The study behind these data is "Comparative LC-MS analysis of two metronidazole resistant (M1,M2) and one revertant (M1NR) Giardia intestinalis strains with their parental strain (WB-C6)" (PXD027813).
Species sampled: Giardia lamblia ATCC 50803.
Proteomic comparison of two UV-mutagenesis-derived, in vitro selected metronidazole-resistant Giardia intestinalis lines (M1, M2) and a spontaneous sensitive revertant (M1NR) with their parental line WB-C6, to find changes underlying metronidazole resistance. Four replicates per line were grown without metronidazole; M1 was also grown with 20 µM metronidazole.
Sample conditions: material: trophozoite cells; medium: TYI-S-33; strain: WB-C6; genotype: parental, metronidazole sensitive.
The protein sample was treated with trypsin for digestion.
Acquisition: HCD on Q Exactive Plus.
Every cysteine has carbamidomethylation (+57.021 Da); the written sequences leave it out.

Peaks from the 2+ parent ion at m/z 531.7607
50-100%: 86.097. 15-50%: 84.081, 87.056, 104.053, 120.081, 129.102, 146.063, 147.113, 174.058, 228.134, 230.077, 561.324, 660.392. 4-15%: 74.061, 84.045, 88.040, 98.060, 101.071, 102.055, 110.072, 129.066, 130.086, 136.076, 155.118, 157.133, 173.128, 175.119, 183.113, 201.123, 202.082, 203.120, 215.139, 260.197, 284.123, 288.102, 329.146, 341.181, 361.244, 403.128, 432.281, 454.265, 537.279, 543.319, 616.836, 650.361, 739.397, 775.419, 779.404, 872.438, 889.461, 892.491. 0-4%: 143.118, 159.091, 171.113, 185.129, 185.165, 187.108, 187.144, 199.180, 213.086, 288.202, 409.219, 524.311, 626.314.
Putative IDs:
1. (+42.01)-MNDVEATIK | 99%
Mods: acetylation on the N-terminus; Precursor mass error: +0.5 ppm; Backbone bonds with an ion: 8 of 8; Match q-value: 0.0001; Protein match: Dynein light chain roadblock (GL50803_0015124, A8BDA9); Taxon: Giardia intestinalis; Neutral mass: 1061.507 Da; Residues the ladder does not order: none
Assignments:
86.097,imm L/I
146.063,a1
104.053,imm M
174.058,b1
561.324,y5
129.102,y1-H2O
87.056,imm N
230.077,int. ND
660.392,y6
147.113,y1
84.081,imm K-NH3
889.461,y8
775.419,y7
84.045,imm E-H2O
130.086,y1-NH3
202.082,int. ND-CO
432.281,y4
88.040,imm D
361.244,y3
260.197,y2
102.055,imm E
403.128,b3
215.139,int. TI
872.438,y8-NH3
74.061,imm T
329.146,int. NDV
288.102,b2
187.144,int. TI-CO
Apparently also in the isolation window: GAVMPDKIEIGAFSR (3+, m/z 530.95): b2 129.066, y1 175.119, b3 228.134, y3 409.219, y5 537.279, y6 650.361, y7 779.404, y8 892.491